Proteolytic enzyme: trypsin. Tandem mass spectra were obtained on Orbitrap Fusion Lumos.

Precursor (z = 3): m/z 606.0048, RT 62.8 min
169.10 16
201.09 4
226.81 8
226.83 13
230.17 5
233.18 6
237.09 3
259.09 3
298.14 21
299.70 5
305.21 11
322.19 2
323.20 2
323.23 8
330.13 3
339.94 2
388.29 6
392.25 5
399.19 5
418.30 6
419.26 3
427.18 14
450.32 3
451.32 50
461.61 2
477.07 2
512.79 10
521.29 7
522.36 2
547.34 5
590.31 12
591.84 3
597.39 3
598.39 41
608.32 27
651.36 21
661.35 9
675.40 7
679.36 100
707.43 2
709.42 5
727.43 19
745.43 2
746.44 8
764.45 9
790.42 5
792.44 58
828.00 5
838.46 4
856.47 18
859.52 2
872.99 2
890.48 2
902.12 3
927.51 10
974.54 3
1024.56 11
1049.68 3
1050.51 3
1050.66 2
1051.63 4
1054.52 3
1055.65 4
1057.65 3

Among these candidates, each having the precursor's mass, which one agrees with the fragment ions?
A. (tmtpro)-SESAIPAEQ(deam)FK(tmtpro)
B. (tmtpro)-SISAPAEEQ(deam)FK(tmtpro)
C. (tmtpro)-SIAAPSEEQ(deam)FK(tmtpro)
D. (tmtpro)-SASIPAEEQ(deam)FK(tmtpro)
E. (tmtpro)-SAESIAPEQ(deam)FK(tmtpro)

The answer is A.

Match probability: 0.99
Fragment annotation: b(4) at 679.36; b(5) at 792.44; y(1) at 451.32; y(2) at 598.39; b(3) at 608.32; internal PAE at 298.14; a(4) at 651.36; y(3) at 727.43; y(4) at 856.47; internal PA at 169.10; internal PAEQ(deam) at 427.18; b(3)-H2O at 590.31; whole tag at 305.21; y(6) at 1024.56; y(5) at 927.51; y(6)(2+) at 512.79; a(5) at 764.45; b(4)-H2O at 661.35; b(2) at 521.29; y(2)(2+) at 299.70; y(3)-H2O at 709.42; b(1) at 392.25; y(4)-H2O at 838.46; internal AE at 201.09; internal AEQ(deam) at 330.13; internal EQ(deam) at 259.09